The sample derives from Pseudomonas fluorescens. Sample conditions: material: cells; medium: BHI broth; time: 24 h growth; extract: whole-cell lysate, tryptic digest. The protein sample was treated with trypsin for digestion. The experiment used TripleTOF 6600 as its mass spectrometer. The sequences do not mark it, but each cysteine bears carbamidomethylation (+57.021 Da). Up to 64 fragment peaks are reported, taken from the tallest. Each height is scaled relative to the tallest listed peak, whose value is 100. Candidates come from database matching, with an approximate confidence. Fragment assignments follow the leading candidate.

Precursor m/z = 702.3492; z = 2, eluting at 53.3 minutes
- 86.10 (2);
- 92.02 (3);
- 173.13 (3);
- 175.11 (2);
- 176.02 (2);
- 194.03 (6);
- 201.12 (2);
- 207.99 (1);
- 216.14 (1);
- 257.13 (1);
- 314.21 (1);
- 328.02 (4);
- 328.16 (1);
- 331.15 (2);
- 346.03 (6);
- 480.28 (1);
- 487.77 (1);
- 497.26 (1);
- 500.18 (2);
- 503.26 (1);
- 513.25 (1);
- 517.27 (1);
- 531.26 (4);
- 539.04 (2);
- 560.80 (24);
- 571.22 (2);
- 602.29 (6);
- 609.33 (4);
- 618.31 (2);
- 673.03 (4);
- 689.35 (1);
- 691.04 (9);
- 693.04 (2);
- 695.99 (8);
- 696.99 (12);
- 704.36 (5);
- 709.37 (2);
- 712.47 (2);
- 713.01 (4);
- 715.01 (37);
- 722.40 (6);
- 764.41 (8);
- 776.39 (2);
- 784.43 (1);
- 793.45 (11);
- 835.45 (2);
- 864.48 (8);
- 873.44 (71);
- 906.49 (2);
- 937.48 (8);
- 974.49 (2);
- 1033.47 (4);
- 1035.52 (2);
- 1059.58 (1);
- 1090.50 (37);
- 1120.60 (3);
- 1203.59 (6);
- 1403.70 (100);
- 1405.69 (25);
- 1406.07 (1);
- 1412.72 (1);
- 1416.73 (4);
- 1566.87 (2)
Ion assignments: 517.27 (y5) | 618.31 (y6) | 689.35 (y7) | 776.39 (y8) | 873.44 (y9) | 1033.47 (y10) | 1090.50 (y11) | 1203.59 (y12) | 602.29 (y12^2) | 201.12 (b2) | 314.21 (b3) | 531.26 (b5) | 513.25 (b5-H2O) | 173.13 (a2) | 503.26 (a5) | 331.15 (internal IGC) | 86.10 (imm. L/I)
Likeliest peptide: SIIGCPSATGVADR
How sure: 99%
Mods: only the fixed ones
Calculated monoisotopic mass: 1402.6875 Da
Precursor error: -2.6 ppm
Matched intensity: 30%
Bond coverage: 8 of 13
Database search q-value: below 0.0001
Precursor neutral mass: 1402.684 Da
Order not fixed by the main ion series: S1-I2, G10-R14